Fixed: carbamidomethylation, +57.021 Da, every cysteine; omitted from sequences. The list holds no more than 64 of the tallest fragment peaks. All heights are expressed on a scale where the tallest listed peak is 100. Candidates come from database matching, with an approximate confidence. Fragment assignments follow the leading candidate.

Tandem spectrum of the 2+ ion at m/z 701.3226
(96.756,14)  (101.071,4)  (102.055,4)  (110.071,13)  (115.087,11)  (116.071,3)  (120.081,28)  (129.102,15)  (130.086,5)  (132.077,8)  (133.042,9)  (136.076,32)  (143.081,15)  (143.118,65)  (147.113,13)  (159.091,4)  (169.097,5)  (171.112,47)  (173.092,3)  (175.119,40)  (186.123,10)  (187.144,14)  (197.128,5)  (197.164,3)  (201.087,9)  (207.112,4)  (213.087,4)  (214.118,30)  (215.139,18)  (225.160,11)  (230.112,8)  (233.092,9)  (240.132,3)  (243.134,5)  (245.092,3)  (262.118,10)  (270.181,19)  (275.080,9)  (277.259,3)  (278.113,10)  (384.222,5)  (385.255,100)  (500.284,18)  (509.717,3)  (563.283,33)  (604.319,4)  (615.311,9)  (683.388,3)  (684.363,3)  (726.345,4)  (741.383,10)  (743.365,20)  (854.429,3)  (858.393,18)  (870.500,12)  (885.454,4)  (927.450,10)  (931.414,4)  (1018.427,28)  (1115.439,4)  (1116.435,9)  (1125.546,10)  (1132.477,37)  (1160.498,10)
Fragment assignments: 175.12 y1, 385.26 y3, 500.28 y4, 615.31 y5, 743.37 y6, 858.39 y7, 1018.43 y8, 509.72 y8++, 1132.48 y9, 171.11 b2, 270.18 b3, 384.22 b4, 726.35 y6-NH3, 1115.44 y9-NH3, 143.12 a2, 186.12 internal VN-CO, 213.09 internal DP, 214.12 internal VN, 275.08 internal NC, 101.07 immonium Q, 133.04 immonium C(cam)
Best match: GLVNCDQDDPIR (0.99)
Mods: only the fixed ones | Elemental formula: C56H92N18O22S | Calculated mass: 1400.6354 Da | Mass error: -3.4 ppm | Matched intensity: 55% | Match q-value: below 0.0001 | Observed mass: 1400.631 Da | Order taken from the database: G1-L2, P10-I11

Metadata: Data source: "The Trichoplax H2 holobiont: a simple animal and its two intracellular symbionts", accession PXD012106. Sample source (organism): Trichoplax sp. H2. Conditions of this sample: material: whole animals. The protein sample was treated with trypsin for digestion. Recorded with HCD fragmentation (instrument: Q Exactive).